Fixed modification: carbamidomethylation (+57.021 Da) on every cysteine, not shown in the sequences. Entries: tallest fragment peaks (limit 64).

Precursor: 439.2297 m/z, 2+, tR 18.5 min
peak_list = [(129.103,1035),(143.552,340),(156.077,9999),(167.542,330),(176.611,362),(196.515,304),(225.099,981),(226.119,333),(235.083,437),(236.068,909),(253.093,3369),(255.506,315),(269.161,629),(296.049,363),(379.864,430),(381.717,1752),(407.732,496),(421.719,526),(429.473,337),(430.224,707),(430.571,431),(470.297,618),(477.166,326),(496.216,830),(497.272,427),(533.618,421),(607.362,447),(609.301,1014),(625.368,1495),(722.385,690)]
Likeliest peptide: DHKDLIH
Assignment confidence: very strong, 99%
Modified residues: none | Precursor mass error: -0.6 ppm | Intensity explained: 76% | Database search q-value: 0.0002 | Protein: Nucleoporin SEH1 (LOC113505304, A0A7E5WSG7) | Residues: 18-24 | Protein's organism: Trichoplusia ni | Measured neutral mass: 876.445 Da | Stretches of unproven order: none
Labelled peaks: 156.08 (y1), 253.09 (b2), 381.72 (y6(2+)), 625.37 (y5), 609.30 (b5), 225.10 (a2), 496.22 (b4), 430.22 (prec-H2O(2+)), 722.39 (b6), 269.16 (y2), 470.30 (int(KDLI)), 607.36 (y5-H2O), 235.08 (b2-H2O), 497.27 (y4)

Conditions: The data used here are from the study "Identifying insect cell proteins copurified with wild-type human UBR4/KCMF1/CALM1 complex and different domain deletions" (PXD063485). The material is from Trichoplusia ni. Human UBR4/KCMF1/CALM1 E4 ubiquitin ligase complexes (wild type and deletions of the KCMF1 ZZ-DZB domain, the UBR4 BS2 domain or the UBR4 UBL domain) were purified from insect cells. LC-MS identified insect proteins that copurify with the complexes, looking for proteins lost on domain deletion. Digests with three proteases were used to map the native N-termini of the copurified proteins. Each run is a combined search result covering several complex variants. The sample: strain: High Five cells; material: purified recombinant human UBR4/KCMF1/CALM1 complex with copurified insect proteins; extract: HisTrap affinity and size-exclusion purification. Digestion of the proteins employed Asp-N. Fragmentation was carried out by HCD, with Orbitrap Exploris 480 as the instrument.